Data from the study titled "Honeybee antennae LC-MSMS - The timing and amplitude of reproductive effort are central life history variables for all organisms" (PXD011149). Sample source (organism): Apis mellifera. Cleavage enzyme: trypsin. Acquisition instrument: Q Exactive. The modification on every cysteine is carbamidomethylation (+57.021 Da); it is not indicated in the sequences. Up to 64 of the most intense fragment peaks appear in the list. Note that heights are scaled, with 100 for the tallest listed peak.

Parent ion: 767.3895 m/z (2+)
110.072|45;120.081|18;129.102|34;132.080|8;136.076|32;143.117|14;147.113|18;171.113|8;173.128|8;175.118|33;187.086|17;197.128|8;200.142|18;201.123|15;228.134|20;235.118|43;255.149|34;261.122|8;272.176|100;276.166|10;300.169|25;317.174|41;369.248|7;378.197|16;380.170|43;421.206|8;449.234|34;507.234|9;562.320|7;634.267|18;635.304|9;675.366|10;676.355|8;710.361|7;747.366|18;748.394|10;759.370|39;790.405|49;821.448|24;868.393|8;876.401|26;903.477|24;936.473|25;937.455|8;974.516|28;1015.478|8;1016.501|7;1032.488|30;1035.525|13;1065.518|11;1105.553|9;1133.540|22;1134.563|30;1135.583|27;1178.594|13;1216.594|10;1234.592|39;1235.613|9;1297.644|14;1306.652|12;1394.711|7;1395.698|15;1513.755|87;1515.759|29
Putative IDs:
1) WIEMAINNIASSGK [99%]
Elemental formula: C67H108N18O21S; Bond coverage: 10 of 13; From protein: Alpha-1,4 glucan phosphorylase (409267, A0A7M7GQ45); Organism: Apis mellifera; Neutral mass: 1532.764 Da; Residues the ladder does not order: W1-I2, S11-G13
Labelled peaks:
y1 +K: 147.113
y4 +SSG: 378.197
y5 +A: 449.234
y6 +I: 562.320
y7 +N: 676.355
y8 +N: 790.405
y9 +I: 903.477
y10 +A: 974.516
y11 +M: 1105.553
y12 +E: 1234.592
b2 +WI: 300.169
y1-H2O: 129.102
y12-H2O: 1216.594
a2: 272.176